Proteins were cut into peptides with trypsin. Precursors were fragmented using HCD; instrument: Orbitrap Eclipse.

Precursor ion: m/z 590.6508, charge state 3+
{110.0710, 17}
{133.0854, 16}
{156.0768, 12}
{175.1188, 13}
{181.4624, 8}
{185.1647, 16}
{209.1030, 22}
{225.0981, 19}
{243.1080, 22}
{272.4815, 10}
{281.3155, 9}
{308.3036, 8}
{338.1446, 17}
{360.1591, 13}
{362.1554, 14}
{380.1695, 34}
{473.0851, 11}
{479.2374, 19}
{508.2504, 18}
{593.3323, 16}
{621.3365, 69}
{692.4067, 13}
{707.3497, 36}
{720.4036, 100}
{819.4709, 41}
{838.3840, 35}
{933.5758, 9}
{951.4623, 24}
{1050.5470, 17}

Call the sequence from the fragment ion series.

The precursor ion (m/z 590.6508, charge 3+) has a neutral mass of 1768.931 Da.

The y ladder begins at 19.018 (water plus a proton) and is read from the C-terminus:
y1 156.0768: +137.0590 = H
y2 243.1080: +87.0312 = S
y3 380.1695: +137.0615 = H
y4 479.2374: +99.0679 = V
y6 707.3497: +228.1123 = a gap that could be D + L/I, or E + V, or M + P
y7 838.3840: +131.0343 = M
y8 951.4623: +113.0783 = L/I
y9 1050.5470: +99.0847 = V
MH+ - last y ion: 719.39 = a gap that this step does not resolve

b ladder, read from the N-terminal end, beginning with a proton (1.007):
b2 209.1030: +208.0957 = a gap that could be A + H
b3 338.1446: +129.0416 = E
b5 508.2504: +170.1058 = a gap that could be A + V, or G + L/I
b6 621.3365: +113.0861 = L/I
b7 720.4036: +99.0671 = V
b8 819.4709: +99.0673 = V

The steps fix [gap 208.0957]E[gap 170.1058]LVVLM[gap 228.1123]VHSH, where a mass stands for residues that they leave open. Each L may be isoleucine.

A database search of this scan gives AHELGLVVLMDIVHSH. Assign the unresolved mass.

Gap 208.0957 -> AH (208.096)
Gap 170.1058 -> LG (170.106)
Gap 228.1123 -> DI (228.111)
Whole peptide: calculated 1768.929 Da, measured 1768.931.

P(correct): 99%
Matched peaks: b7 = 720.40, b6 = 621.34, b8 = 819.47, y6 = 707.35, y7 = 838.38, y3 = 380.17, y8 = 951.46, y2 = 243.11, b2 = 209.10, y4 = 479.24, y2-H2O = 225.10, b5 = 508.25, b3 = 338.14, y9 = 1050.55, imm. H = 110.07, y3-H2O = 362.16, int. LMD = 360.16, a7 = 692.41, y1 = 156.08